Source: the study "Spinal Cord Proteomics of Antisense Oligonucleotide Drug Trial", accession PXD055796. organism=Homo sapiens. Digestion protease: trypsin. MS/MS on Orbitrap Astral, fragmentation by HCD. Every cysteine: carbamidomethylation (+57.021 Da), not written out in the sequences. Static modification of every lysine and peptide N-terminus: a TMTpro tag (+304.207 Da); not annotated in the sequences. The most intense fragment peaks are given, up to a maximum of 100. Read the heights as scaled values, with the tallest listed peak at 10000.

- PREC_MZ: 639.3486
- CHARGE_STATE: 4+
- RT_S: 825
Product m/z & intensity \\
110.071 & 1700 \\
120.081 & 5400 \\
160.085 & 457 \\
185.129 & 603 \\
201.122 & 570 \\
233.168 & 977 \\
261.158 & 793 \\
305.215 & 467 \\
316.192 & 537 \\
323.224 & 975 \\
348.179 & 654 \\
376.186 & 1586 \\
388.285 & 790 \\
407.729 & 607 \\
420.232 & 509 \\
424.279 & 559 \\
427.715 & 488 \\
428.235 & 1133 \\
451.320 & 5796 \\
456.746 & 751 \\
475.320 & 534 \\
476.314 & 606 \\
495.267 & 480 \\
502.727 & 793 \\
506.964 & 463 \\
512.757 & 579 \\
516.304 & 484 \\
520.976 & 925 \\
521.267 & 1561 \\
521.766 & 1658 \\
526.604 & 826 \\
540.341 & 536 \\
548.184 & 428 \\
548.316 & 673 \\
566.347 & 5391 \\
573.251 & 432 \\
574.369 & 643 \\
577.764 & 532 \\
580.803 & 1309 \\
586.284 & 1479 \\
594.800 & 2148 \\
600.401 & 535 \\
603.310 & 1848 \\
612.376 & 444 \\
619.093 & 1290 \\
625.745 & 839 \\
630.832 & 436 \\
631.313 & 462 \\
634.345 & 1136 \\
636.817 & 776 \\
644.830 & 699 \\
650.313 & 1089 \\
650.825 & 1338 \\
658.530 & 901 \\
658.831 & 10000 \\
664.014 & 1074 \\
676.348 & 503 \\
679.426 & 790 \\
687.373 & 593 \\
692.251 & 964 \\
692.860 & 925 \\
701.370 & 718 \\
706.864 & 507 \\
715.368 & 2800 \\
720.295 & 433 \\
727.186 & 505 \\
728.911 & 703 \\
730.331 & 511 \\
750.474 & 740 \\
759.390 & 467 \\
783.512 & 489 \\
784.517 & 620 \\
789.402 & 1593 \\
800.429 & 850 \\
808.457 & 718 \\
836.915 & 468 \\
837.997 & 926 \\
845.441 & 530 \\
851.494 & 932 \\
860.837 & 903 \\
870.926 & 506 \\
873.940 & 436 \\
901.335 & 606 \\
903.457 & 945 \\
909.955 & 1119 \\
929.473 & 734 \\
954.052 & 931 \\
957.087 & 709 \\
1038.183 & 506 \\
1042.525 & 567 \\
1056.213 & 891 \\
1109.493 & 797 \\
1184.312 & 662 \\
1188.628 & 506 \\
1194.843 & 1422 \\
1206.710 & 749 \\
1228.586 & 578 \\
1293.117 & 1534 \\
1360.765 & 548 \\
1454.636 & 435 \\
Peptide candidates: {"IGHENGEFQIFLDALDK": "99%"}
Chemical formula: C104[13C]14H182N24[15N]4O34
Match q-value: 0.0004
From protein: Carbonic anhydrase 3 (CA3, P07451)
Protein's organism: Homo sapiens
Neutral mass: 2553.365 Da
Order not shown by the fragments: I1-G2, E4-N5, F11-L12
Fragment annotation: imm(H) (110.071), imm(F) (120.081), internal AL (185.129), internal IF (261.158), cleaved tag (305.215), internal FLD (376.186), b5(2+) (428.235), y1 (451.320), b6(2+) (456.746), b2 (475.320), b7-NH3(2+) (512.757), b7(2+) (521.267), b7(2+) M+1 (521.766), y2 (566.347), b8-NH3(2+) (586.284), b8(2+) (594.800), b3 (612.376), b9-NH3(2+) (650.313), b9(2+) (658.831), y3 (679.426), b10-NH3(2+) (706.864), b10(2+) (715.368), y4 (750.474), b12(2+) (845.441), b14-H2O(2+) (929.473)